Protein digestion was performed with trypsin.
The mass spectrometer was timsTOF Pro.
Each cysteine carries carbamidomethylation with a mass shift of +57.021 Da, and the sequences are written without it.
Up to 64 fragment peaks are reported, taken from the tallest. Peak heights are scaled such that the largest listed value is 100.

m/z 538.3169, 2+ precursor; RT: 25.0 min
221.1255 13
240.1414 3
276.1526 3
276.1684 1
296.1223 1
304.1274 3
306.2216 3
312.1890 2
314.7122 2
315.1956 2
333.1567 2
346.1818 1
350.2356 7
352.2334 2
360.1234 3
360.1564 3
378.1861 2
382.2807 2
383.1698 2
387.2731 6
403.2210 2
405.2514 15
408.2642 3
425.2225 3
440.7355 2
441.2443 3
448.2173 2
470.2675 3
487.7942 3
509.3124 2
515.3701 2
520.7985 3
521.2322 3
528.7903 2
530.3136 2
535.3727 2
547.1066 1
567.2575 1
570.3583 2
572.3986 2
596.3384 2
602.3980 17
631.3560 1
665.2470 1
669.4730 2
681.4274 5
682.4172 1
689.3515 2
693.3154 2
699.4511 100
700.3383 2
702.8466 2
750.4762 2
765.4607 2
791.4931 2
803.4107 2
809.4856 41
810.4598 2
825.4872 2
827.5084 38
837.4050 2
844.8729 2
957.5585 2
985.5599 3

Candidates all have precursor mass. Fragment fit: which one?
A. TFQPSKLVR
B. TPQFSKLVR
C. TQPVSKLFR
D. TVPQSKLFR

A, i.e. TFQPSKLVR. Number of matched b and y ions: 8 for A, 5 for B, 1 for C and 1 for D.

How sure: 99%
Peak assignments: 221.13 is a2; 350.24 is y6^2; 360.16 is b3-17; 387.27 is y3; 405.25 is y7-18^2; 441.24 is internal QPSK; 487.79 is y8^2; 515.37 is y4; 602.40 is y5; 682.42 is y6-17; 689.35 is b6; 699.45 is y6; 809.49 is y7-18; 827.51 is y7; 957.56 is y8-17